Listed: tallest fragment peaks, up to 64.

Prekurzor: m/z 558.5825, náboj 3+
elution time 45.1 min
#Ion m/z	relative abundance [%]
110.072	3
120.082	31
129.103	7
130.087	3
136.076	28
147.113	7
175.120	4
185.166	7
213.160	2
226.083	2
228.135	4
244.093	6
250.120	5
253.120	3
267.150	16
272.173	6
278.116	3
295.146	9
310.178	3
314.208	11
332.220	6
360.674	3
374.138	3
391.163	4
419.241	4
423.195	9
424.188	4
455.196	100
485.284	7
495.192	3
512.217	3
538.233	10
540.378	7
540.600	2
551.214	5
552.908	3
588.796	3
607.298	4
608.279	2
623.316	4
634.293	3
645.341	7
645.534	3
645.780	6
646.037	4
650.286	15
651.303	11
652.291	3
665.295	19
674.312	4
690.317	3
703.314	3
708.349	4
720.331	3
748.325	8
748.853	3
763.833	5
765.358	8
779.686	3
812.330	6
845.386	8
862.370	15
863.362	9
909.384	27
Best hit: FFENLNPM[+15.9949]GNSMEK (0.95)
Modifications: oxidation on M8
Mass error: +1.9 ppm
Explained intensity: 56%
Protein: Son of sevenless homolog 1 (SOS1, Q07889)
Residues: 990-1003
Protein's organism: Homo sapiens
Residues the ladder does not order: N10-E13
Peaks accounted for: 147.11 [y1] | 608.28 [y5] | 665.30 [y6] | 812.33 [y7] | 909.38 [y8] | 455.20 [y8^2] | 512.22 [y9^2] | 763.83 [y13^2] | 295.15 [b2] | 424.19 [b3] | 538.23 [b4] | 765.36 [b6] | 129.10 [y1-H2O] | 130.09 [y1-NH3] | 423.20 [y8-CH4SO^2] | 634.29 [b5-NH3] | 845.39 [b7-NH3] | 267.15 [a2] | 552.91 [parent-NH3^3] | 226.08 [int(EN-H2O)] | 228.14 [int(NL)] | 244.09 [int(EN)] | 391.16 [int(FEN)] | 120.08 [immonium F]

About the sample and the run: The sample analysed here came from Homo sapiens. The proteins underwent trypsin digestion. Dissociation method: HCD.